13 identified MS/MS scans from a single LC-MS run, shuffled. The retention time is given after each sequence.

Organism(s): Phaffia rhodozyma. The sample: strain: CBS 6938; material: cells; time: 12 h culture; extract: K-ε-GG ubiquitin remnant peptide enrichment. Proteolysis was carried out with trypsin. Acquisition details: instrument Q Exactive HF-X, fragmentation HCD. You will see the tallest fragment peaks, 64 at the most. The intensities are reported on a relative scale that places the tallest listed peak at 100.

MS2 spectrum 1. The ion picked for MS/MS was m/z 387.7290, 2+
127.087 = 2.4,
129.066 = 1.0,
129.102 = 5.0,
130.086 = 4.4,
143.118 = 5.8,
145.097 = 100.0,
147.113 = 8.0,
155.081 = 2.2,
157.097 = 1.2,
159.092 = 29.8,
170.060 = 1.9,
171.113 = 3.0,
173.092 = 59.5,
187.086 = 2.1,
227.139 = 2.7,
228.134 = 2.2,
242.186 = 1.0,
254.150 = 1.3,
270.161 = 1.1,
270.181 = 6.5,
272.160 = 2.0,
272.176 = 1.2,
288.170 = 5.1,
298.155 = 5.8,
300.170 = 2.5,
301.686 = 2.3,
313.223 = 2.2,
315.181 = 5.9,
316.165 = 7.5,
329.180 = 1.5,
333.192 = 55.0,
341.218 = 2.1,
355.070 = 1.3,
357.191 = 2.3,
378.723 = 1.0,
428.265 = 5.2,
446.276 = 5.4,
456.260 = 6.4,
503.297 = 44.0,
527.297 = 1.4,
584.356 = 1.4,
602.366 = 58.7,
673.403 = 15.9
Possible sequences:
  TAVGIWK | 99%
Annotation:
m/z 129.102: y1-H2O
m/z 130.086: y1-NH3
m/z 143.118: int AV-CO
m/z 145.097: a2
m/z 147.113: y1
m/z 155.081: b2-H2O
m/z 157.097: int VG
m/z 159.092: imm W
m/z 171.113: int AV
m/z 173.092: b2
m/z 228.134: int AVG
m/z 254.150: b3-H2O
m/z 270.181: int VGI
m/z 272.160: b3
m/z 272.176: int IW-CO
m/z 300.170: int IW
m/z 301.686: y5++
m/z 315.181: y2-H2O
m/z 316.165: y2-NH3
m/z 329.180: b4
m/z 333.192: y2
m/z 341.218: int AVGI
m/z 357.191: int GIW
m/z 378.723: parent-H2O++
m/z 428.265: y3-H2O
m/z 446.276: y3
m/z 456.260: int VGIW
m/z 503.297: y4
m/z 602.366: y5
m/z 673.403: y6
Elution time: 46.4 minutes

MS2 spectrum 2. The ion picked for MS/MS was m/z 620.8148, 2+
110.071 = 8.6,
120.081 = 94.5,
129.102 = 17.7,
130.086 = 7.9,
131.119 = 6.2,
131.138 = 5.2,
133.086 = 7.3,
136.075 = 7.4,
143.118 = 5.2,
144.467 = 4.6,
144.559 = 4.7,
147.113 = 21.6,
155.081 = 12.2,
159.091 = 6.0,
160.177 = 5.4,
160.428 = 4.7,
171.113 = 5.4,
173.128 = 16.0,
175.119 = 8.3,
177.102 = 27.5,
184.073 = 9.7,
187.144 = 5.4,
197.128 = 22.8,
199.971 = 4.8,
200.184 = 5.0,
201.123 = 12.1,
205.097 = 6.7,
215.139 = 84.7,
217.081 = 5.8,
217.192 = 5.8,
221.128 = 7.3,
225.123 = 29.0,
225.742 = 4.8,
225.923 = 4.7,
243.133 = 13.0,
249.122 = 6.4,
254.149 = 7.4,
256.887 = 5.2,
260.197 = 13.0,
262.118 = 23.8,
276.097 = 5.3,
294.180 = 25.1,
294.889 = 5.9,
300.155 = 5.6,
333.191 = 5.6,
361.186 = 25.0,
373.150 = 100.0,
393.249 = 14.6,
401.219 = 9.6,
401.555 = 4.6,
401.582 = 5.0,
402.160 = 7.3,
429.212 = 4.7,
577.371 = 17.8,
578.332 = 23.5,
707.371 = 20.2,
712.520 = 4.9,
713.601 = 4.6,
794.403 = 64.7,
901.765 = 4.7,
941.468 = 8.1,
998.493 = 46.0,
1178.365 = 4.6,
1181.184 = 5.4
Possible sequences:
  ELGFSEGQVFK | 99%
Annotation:
m/z 120.081: imm F
m/z 129.102: y1-H2O
m/z 130.086: y1-NH3
m/z 143.118: int LG-CO
m/z 147.113: y1
m/z 171.113: int LG
m/z 177.102: int GF-CO
m/z 205.097: int GF
m/z 215.139: a2
m/z 217.081: int SE
m/z 225.123: b2-H2O
m/z 243.133: b2
m/z 294.180: y2
m/z 300.155: b3
m/z 393.249: y3
m/z 402.160: int SEGQ
m/z 429.212: b4-H2O
m/z 578.332: y5
m/z 707.371: y6
m/z 794.403: y7
m/z 941.468: y8
m/z 998.493: y9
Elution time: 75.5 minutes

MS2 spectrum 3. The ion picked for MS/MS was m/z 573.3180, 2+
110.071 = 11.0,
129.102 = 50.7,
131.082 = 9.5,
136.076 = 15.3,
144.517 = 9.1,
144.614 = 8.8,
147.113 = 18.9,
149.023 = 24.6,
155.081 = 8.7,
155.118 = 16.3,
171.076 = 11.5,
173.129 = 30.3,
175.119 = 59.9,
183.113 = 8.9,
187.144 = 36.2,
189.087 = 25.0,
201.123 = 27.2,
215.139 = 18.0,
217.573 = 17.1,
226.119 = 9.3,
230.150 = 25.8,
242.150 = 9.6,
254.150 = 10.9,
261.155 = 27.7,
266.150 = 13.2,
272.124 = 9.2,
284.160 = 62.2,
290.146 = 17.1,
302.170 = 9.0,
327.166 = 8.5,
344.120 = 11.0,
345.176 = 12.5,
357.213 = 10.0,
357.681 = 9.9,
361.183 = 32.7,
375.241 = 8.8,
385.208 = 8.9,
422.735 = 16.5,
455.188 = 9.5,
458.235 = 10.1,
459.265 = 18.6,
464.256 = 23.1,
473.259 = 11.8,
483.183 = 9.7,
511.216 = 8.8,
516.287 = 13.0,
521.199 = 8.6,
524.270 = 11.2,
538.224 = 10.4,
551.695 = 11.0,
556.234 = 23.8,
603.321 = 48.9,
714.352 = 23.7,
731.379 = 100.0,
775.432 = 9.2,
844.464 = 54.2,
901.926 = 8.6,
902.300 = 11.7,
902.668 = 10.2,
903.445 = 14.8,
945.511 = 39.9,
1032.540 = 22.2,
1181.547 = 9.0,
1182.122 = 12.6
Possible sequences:
  LSTIQK[+114.0429]ADR | 99%
Annotation:
m/z 171.076: int ST-H2O
m/z 173.129: a2
m/z 175.119: y1
m/z 183.113: b2-H2O
m/z 187.144: int TI-CO
m/z 189.087: int ST
m/z 201.123: b2
m/z 215.139: int TI
m/z 242.150: int IQ
m/z 284.160: b3-H2O
m/z 290.146: y2
m/z 302.170: b3
m/z 357.681: y5-NH3++
m/z 361.183: y3
m/z 422.735: y6++
m/z 464.256: y7-H2O++
m/z 473.259: y7++
m/z 603.321: y4
m/z 714.352: y5-NH3
m/z 731.379: y5
m/z 844.464: y6
m/z 945.511: y7
m/z 1032.540: y8
Elution time: 15.0 minutes

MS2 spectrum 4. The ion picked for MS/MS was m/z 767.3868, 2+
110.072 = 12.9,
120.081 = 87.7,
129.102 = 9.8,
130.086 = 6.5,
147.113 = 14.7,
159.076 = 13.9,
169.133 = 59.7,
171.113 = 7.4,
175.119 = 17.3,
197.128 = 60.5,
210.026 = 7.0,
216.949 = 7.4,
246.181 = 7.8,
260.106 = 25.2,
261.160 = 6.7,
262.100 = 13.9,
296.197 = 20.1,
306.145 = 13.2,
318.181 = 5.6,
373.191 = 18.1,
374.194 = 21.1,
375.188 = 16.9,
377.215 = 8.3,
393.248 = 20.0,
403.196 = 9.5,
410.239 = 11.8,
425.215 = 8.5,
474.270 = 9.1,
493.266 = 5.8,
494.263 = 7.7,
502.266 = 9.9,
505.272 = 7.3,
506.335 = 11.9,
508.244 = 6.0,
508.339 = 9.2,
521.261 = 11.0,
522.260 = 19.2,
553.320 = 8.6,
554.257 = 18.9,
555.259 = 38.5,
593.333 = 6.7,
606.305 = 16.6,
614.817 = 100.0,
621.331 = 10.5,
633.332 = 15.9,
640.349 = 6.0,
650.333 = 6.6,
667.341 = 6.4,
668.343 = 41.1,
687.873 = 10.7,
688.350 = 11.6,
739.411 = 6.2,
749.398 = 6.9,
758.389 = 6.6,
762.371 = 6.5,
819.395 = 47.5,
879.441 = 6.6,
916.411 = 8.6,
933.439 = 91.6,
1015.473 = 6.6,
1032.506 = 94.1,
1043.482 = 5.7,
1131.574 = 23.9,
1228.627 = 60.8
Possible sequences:
  TGFPVVNGEQQTTR | 99%
Annotation:
m/z 120.081: imm F
m/z 159.076: b2
m/z 169.133: int PV-CO
m/z 175.119: y1
m/z 197.128: int PV
m/z 296.197: int PVV
m/z 306.145: b3
m/z 377.215: y3
m/z 403.196: b4
m/z 410.239: int PVVN
m/z 474.270: a5
m/z 502.266: b5
m/z 505.272: y4
m/z 508.244: y9-NH3++
m/z 606.305: y11-NH3++
m/z 614.817: y11++
m/z 633.332: y5
m/z 688.350: y12++
m/z 762.371: y6
m/z 819.395: y7
m/z 916.411: y8-NH3
m/z 933.439: y8
m/z 1015.473: y9-NH3
m/z 1032.506: y9
m/z 1131.574: y10
m/z 1228.627: y11
Elution time: 49.6 minutes

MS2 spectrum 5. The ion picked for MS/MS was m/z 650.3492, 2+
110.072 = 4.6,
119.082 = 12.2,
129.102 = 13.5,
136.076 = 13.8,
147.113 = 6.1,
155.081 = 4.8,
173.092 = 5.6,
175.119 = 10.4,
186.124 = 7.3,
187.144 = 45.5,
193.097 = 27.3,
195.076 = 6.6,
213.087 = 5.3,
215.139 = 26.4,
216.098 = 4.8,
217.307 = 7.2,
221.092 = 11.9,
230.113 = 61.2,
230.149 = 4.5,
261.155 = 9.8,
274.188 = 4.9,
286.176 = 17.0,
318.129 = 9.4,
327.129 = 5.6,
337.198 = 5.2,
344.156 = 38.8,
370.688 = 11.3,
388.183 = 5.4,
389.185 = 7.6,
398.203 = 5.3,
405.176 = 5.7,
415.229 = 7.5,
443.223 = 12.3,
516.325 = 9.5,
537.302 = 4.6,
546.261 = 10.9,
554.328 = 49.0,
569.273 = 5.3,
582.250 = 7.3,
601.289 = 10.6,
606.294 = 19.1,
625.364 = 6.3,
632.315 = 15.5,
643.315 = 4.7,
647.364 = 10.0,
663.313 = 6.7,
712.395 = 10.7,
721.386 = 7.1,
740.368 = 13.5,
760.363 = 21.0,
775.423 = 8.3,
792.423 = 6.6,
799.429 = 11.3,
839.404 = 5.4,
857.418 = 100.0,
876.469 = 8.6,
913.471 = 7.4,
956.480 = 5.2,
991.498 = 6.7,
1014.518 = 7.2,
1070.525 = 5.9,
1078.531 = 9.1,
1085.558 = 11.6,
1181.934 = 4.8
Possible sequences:
  TLATNSSAPPVNK | 99%
Annotation:
m/z 129.102: y1-H2O
m/z 147.113: y1
m/z 187.144: a2
m/z 215.139: b2
m/z 261.155: y2
m/z 286.176: b3
m/z 537.302: y5-NH3
m/z 554.328: y5
m/z 625.364: y6
m/z 712.395: y7
m/z 799.429: y8
m/z 913.471: y9
m/z 1014.518: y10
m/z 1085.558: y11
Elution time: 23.4 minutes

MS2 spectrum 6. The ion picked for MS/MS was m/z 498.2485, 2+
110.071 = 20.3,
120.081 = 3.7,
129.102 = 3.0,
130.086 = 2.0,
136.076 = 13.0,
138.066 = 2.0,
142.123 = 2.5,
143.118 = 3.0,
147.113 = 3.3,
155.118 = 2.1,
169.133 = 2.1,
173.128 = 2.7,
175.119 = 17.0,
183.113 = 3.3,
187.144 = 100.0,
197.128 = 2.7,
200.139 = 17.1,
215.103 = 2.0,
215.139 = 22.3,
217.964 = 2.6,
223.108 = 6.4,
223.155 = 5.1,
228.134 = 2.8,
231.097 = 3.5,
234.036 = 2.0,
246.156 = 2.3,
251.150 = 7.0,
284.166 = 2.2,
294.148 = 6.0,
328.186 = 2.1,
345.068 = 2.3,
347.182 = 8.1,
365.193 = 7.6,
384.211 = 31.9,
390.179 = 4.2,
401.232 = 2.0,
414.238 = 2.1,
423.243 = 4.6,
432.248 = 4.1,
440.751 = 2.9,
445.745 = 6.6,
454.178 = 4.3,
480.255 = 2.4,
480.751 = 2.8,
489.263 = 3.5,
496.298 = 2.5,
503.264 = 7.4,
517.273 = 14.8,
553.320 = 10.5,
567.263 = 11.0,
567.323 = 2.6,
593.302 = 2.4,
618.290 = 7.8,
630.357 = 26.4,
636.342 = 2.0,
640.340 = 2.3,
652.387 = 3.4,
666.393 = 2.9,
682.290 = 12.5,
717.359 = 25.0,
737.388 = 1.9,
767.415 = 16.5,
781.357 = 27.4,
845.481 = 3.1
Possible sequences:
  TIVDLC[+57.0215]M[+15.9949]K | 99%
Annotation:
m/z 129.102: y1-H2O
m/z 130.086: y1-NH3
m/z 147.113: y1
m/z 187.144: a2
m/z 197.128: b2-H2O
m/z 215.139: b2
m/z 294.148: y2
m/z 328.186: int IVD
m/z 390.179: y3-CH4SO
m/z 454.178: y3
m/z 503.264: y4-CH4SO
m/z 567.263: y4
m/z 618.290: y5-CH4SO
m/z 682.290: y5
m/z 717.359: y6-CH4SO
m/z 781.357: y6
Likely also present: NLHLNLDR (2+, m/z 497.77): y1 175.119, b2 228.134, b3 365.193, y4 517.273, y5 630.357, y6 767.415
Elution time: 41.2 minutes

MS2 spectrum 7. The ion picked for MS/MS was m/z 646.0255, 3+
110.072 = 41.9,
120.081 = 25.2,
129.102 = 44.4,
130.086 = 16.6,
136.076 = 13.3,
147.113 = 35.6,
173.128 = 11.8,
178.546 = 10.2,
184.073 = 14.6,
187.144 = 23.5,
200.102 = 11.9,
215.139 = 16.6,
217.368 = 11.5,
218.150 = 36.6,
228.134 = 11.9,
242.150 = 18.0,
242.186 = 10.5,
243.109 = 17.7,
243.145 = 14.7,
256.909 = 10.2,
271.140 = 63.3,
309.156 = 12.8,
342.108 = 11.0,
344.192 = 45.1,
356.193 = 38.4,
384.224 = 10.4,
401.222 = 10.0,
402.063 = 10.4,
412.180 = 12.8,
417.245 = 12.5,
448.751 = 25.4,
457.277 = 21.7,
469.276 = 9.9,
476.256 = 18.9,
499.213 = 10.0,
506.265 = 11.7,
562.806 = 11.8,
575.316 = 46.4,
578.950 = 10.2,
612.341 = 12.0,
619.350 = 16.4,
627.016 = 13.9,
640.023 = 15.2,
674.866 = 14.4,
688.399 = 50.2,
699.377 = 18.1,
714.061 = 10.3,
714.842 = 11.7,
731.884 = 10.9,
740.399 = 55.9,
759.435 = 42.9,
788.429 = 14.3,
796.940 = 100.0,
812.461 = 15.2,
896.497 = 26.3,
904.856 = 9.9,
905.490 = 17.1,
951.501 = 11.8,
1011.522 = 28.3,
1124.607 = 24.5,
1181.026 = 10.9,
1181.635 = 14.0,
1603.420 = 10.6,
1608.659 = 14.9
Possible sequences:
  TK[+114.0429]LNQIIDHALGTAQAK | 99%
Annotation:
m/z 110.072: imm H
m/z 129.102: y1-H2O
m/z 130.086: y1-NH3
m/z 147.113: y1
m/z 200.102: int AQ
m/z 218.150: y2
m/z 228.134: int LN
m/z 242.150: int QI
m/z 243.109: int NQ
m/z 271.140: int AQA
m/z 344.192: b2
m/z 356.193: int LNQ
m/z 417.245: y4
m/z 448.751: y9++
m/z 457.277: b3
m/z 469.276: int LNQI
m/z 506.265: y10++
m/z 562.806: y11++
m/z 575.316: y6
m/z 612.341: y16+++
m/z 619.350: y12++
m/z 640.023: parent-H2O+++
m/z 674.866: y13-NH3++
m/z 688.399: y7
m/z 699.377: b5
m/z 731.884: y14-NH3++
m/z 740.399: y14++
m/z 759.435: y8
m/z 788.429: y15-NH3++
m/z 796.940: y15++
m/z 812.461: b6
m/z 896.497: y9
m/z 1011.522: y10
m/z 1124.607: y11
Elution time: 81.4 minutes

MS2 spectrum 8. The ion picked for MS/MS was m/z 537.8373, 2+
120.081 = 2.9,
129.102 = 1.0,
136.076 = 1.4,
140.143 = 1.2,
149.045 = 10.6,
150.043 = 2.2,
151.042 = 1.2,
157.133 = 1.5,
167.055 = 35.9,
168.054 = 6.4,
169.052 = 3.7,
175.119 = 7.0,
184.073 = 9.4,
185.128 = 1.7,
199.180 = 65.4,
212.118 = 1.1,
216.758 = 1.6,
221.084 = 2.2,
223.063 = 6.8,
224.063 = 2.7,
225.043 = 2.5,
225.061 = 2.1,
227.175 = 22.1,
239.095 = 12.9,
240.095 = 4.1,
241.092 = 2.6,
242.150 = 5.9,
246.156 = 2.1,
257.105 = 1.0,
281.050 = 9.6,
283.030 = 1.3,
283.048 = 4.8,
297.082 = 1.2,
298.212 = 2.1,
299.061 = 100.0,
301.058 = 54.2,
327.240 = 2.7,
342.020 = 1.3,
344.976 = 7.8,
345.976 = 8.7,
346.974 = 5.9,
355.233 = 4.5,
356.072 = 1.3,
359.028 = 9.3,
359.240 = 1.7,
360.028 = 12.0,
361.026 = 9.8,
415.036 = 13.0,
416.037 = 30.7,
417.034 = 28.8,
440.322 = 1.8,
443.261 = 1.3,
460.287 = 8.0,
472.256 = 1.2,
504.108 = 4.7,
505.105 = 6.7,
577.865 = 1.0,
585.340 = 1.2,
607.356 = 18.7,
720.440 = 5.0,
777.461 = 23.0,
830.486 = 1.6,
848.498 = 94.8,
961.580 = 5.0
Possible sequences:
  LIAGLFTLAR | 99%
Annotation:
m/z 120.081: imm F
m/z 175.119: y1
m/z 199.180: a2
m/z 227.175: b2
m/z 242.150: int IAG
m/z 246.156: y2
m/z 298.212: b3
m/z 327.240: a4
m/z 355.233: b4
m/z 359.240: y3
m/z 443.261: y4-NH3
m/z 460.287: y4
m/z 607.356: y5
m/z 720.440: y6
m/z 777.461: y7
m/z 830.486: y8-H2O
m/z 848.498: y8
m/z 961.580: y9
Elution time: 86.9 minutes

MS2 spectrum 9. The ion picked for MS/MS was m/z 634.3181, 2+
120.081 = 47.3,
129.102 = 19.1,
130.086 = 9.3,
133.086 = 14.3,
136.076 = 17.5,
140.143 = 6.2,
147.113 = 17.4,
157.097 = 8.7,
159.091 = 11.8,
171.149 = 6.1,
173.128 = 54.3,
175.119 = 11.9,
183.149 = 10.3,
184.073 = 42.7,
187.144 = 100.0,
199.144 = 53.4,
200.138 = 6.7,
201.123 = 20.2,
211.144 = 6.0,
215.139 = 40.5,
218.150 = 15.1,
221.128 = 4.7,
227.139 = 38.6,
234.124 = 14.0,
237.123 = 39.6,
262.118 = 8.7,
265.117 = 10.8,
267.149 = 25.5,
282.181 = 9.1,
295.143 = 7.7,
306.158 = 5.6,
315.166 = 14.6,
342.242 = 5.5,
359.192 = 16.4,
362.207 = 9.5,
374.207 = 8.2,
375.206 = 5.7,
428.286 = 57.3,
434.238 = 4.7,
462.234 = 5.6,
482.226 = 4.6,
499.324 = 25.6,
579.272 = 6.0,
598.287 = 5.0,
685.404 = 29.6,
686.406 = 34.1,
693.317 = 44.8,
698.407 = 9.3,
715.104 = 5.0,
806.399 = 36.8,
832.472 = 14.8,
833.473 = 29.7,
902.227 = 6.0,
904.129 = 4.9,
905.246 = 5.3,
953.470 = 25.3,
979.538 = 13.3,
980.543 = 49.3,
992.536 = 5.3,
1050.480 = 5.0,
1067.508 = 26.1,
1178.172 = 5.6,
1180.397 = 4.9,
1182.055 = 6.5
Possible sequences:
  SLNFINC[+57.0215]LMR | 99%
Annotation:
m/z 120.081: imm F
m/z 173.128: a2
m/z 175.119: y1
m/z 201.123: b2
m/z 306.158: y2
m/z 315.166: b3
m/z 434.238: a4
m/z 462.234: b4
m/z 579.272: y4
m/z 693.317: y5
m/z 806.399: y6
m/z 953.470: y7
m/z 1050.480: y8-NH3
m/z 1067.508: y8
Elution time: 87.0 minutes

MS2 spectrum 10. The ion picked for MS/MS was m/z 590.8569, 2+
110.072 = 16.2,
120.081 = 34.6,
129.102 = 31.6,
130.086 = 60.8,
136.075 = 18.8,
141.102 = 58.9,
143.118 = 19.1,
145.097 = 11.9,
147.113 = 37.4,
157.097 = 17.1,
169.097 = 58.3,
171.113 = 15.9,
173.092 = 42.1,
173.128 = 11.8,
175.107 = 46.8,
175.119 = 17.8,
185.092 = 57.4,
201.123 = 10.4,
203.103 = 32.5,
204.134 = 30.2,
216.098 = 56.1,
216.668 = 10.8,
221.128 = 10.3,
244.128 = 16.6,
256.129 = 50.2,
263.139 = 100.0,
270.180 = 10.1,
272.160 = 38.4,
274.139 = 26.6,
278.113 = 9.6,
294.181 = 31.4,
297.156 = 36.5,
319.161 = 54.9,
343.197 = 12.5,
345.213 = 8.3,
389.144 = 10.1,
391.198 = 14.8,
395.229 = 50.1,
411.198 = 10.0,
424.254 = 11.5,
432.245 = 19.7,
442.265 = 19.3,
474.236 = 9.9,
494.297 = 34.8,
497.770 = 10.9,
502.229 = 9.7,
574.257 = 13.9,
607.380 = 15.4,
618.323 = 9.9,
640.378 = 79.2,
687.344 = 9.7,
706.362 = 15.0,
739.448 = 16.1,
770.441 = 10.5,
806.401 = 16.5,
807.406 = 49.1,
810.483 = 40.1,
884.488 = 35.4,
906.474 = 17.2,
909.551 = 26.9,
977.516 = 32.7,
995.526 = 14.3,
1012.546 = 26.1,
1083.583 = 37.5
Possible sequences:
  TAVVAVPALSPR | 99%
Annotation:
m/z 145.097: a2
m/z 173.092: b2
m/z 175.119: y1
m/z 272.160: b3
m/z 424.254: b5-H2O
m/z 442.265: b5
m/z 640.378: y6
m/z 739.448: y7
m/z 810.483: y8
Likely also present: PAQNYIVTFK (2+, m/z 590.82): y1 147.113, b2 169.097, y2 294.181, b3 297.156, y3 395.229, b4 411.198, y4 494.297, y5 607.380, b6 687.344, y6 770.441, y7 884.488, y8 1012.546, y9 1083.583
Elution time: 65.8 minutes

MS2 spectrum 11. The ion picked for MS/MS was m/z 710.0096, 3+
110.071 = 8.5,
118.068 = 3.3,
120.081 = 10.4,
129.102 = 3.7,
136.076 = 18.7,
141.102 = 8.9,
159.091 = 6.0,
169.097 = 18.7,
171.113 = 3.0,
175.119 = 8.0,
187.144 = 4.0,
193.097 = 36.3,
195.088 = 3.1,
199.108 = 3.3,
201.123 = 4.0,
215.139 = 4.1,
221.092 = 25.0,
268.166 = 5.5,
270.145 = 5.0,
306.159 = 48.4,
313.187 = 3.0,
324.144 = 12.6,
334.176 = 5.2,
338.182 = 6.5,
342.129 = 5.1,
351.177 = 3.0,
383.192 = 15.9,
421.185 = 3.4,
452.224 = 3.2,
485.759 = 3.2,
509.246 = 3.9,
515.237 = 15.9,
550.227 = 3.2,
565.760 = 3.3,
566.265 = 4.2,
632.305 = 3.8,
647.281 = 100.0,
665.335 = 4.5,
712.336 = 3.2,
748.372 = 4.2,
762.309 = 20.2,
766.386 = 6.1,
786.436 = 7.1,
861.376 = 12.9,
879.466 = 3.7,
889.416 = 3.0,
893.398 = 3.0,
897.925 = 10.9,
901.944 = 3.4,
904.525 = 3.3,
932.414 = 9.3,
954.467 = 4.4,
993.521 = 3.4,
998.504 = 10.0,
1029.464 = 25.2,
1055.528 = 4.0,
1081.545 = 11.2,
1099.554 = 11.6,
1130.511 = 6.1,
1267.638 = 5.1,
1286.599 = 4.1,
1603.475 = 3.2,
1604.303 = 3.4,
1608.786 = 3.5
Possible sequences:
  GYISNLGHGVTPAVDPEDMR | 99%
Annotation:
m/z 110.071: imm H
m/z 136.076: imm Y
m/z 141.102: int PA-CO
m/z 169.097: int PA
m/z 171.113: int LG
m/z 175.119: y1
m/z 193.097: a2
m/z 195.088: int GH
m/z 199.108: int TP
m/z 201.123: int IS
m/z 221.092: b2
m/z 268.166: int PAV
m/z 270.145: int TPA
m/z 306.159: y2
m/z 324.144: y5++
m/z 334.176: b3
m/z 342.129: int DPE
m/z 351.177: int GHGV
m/z 383.192: int PAVD
m/z 421.185: y3
m/z 515.237: y9++
m/z 550.227: y4
m/z 565.760: y10++
m/z 566.265: y10++ 13C
m/z 647.281: y5
m/z 712.336: y13++
m/z 762.309: y6
m/z 861.376: y7
m/z 889.416: y17-NH3++
m/z 897.925: y17++
m/z 932.414: y8
m/z 954.467: y18++
m/z 998.504: b10
m/z 1029.464: y9
m/z 1081.545: b11-H2O
m/z 1099.554: b11
m/z 1130.511: y10
m/z 1267.638: b13
m/z 1286.599: y12
Elution time: 75.9 minutes

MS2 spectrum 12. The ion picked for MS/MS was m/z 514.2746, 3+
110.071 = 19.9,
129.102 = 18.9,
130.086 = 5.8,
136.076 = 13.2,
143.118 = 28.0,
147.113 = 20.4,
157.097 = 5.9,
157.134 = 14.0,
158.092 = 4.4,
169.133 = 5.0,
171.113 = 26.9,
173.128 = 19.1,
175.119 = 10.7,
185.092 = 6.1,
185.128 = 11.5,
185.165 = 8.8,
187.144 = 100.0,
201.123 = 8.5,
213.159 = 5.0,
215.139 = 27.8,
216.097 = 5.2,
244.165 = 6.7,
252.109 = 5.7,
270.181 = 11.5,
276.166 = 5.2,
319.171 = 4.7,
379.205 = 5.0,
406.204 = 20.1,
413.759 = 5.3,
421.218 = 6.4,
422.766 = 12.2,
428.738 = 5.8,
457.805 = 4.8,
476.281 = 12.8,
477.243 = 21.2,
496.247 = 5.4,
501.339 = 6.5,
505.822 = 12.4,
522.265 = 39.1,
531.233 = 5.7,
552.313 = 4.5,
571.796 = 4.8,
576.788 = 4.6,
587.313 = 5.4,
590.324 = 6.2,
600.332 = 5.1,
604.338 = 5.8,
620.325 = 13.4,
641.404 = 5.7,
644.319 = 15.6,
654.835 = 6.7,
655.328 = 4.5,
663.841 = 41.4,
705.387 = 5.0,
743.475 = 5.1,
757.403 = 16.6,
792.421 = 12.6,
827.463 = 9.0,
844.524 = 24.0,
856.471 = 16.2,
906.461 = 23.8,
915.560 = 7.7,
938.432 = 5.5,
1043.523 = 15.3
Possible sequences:
  TLSPVHNSTQSLTR | 99%
Annotation:
m/z 110.071: imm H
m/z 157.097: int SP-CO
m/z 158.092: y1-NH3
m/z 173.128: int LS-CO
m/z 175.119: y1
m/z 185.092: int SP
m/z 187.144: a2
m/z 201.123: int LS
m/z 215.139: b2
m/z 216.097: int QS
m/z 252.109: int HN
m/z 276.166: y2
m/z 421.218: int SPVH
m/z 476.281: y4
m/z 522.265: y9++
m/z 571.796: y10++
m/z 576.788: b11++
m/z 587.313: y5-NH3
m/z 604.338: y5
m/z 620.325: y11++
m/z 654.835: y12-H2O++
m/z 655.328: y12-NH3++
m/z 663.841: y12++
m/z 705.387: y6
m/z 792.421: y7
m/z 906.461: y8
m/z 1043.523: y9
Likely also present: AVVLLC[+57.0215]SHK (2+, m/z 513.79): y1 147.113, b2 171.113, b3 270.181, y4 531.233, y5 644.319, y6 757.403, y7 856.471
Elution time: 31.4 minutes

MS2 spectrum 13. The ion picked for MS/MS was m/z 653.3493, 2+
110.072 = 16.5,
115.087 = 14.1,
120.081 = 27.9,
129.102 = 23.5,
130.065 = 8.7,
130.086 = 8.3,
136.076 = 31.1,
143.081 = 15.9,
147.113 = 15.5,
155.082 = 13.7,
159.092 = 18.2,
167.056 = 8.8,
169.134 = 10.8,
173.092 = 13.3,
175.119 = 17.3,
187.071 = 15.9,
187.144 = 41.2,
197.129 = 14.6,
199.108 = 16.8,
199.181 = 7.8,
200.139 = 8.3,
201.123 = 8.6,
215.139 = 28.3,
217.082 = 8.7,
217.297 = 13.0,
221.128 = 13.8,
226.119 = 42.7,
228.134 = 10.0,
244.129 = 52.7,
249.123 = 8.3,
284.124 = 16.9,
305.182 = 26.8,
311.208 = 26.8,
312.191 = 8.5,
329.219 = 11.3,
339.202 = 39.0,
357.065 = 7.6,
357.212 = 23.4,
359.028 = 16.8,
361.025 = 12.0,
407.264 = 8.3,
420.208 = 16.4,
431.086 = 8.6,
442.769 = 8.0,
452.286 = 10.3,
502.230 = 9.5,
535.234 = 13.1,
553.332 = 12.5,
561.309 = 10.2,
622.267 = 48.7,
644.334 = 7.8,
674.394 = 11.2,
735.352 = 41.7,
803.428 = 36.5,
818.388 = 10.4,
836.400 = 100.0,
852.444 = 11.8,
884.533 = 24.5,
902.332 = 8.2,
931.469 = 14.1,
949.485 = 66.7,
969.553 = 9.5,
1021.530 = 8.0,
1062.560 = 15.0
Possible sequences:
  AATLLTLSDDGTK | 99%
Annotation:
m/z 115.087: a2
m/z 129.102: y1-H2O
m/z 130.086: y1-NH3
m/z 143.081: b2
m/z 147.113: y1
m/z 155.082: int AT-H2O
m/z 173.092: int AT
m/z 187.144: int TL-CO
m/z 197.129: int TL-H2O
m/z 201.123: int LS
m/z 215.139: int TL
m/z 226.119: b3-H2O
m/z 244.129: b3
m/z 305.182: y3
m/z 329.219: a4
m/z 339.202: b4-H2O
m/z 357.212: b4
m/z 420.208: y4
m/z 452.286: b5-H2O
m/z 535.234: y5
m/z 553.332: b6-H2O
m/z 622.267: y6
m/z 735.352: y7
m/z 818.388: y8-H2O
m/z 836.400: y8
m/z 931.469: y9-H2O
m/z 949.485: y9
m/z 1062.560: y10
Elution time: 64.1 minutes